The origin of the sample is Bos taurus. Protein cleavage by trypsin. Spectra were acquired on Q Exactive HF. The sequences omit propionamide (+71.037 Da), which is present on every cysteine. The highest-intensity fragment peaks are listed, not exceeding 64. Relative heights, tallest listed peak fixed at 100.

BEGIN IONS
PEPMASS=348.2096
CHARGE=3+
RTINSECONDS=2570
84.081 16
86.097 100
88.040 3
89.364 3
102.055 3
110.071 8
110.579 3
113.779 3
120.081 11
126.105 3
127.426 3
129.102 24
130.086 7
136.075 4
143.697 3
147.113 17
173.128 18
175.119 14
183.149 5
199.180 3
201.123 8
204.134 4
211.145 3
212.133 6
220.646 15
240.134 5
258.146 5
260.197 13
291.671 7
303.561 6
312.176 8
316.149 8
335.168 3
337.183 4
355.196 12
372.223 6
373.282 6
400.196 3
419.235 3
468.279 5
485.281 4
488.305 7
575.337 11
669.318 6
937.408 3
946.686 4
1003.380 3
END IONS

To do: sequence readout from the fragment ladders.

Precursor m/z 348.2096 at 3+ works out to 1041.607 Da neutral mass.

y series, reading in from the C-terminus, initial value water plus a proton (19.018):
y1 147.113: +128.095 = K
y2 260.197: +113.084 = L/I
y3 373.282: +113.085 = L/I
y4 488.305: +115.023 = D
y5 575.337: +87.032 = S
MH+ exceeds the last y ion by 467.28, corresponding to unidentified residues

Take a proton (1.007) as the start and read the b series from the N-terminus:
b2 258.146: +257.139 = perhaps E + K, or R + T (order unknown)
b3 355.196: +97.050 = P
b4 468.279: +113.083 = L/I

Result: [257.139 Da]PLSDLLK, incomplete where a mass is shown. L = Leu or Ile.

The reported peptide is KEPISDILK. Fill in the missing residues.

KE accounts for the 257.139 gap (calc. 257.138).
Its calculated mass is 1041.607 Da, and the precursor gives 1041.607.

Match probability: 0.99
Peak labels:
| m/z | ion |
|---|---|
| 86.10 | imm(L/I) |
| 129.10 | y1-18 |
| 173.13 | internal IS-28 |
| 147.11 | y1 |
| 84.08 | imm(K-17) |
| 260.20 | y2 |
| 355.20 | b3 |
| 575.34 | y5 |
| 316.15 | internal ISD |
| 201.12 | internal IS |
| 130.09 | y1-17 |
| 488.31 | y4 |
| 373.28 | y3 |
| 258.15 | b2 |
| 468.28 | b4 |
| 240.13 | b2-18 |
| 183.15 | internal PI-28 |
| 337.18 | b3-18 |
| 211.15 | internal PI |
| 102.06 | imm(E) |
| 88.04 | imm(D) |